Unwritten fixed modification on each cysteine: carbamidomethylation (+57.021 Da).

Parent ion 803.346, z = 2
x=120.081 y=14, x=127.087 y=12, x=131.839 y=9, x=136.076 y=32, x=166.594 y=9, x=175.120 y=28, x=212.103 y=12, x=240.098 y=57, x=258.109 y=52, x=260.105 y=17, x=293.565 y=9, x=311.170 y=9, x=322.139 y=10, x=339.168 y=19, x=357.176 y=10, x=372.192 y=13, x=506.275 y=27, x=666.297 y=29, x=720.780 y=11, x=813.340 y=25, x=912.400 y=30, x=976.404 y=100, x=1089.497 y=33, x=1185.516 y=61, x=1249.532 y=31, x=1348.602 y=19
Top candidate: EQVCIYM[Oxidation]CPYAR
Confidence: secure
Also possible: n/a
Modified residues: oxidation on M7; Chemical formula: C68H104N18O21S3; Monoisotopic mass: 1604.6786 Da; Share of listed intensity explained: 80%; Backbone bonds with an ion: 8 of 11; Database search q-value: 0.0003; From protein: Probable ferredoxin (PA1551, Q9I3G6); Location: 219-230; Taxon: Pseudomonas aeruginosa; Observed mass: 1604.677 Da; Residues the ladder does not order: E1-Q2, P9-A11
Ion assignments:
* 175.120 = y1
* 506.275 = y4
* 666.297 = y5
* 813.340 = y6
* 976.404 = y7
* 1089.497 = y8
* 1249.532 = y9
* 1348.602 = y10
* 258.109 = b2
* 357.176 = b3
* 1185.516 = y9-CH4SO
* 240.098 = b2-H2O
* 339.168 = b3-H2O
* 260.105 = internal-VC
* 136.076 = immonium Y

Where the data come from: The sample was obtained from Pseudomonas aeruginosa BWHPSA046. Sample conditions: strain: PAO1; material: total cell lysate; extract: streptavidin enrichment of desthiobiotin-clicked proteins. Digestion protease: trypsin. Run on Q Exactive Plus. Where isotope peaks gave a fragment's charge, it was converted to its singly charged m/z.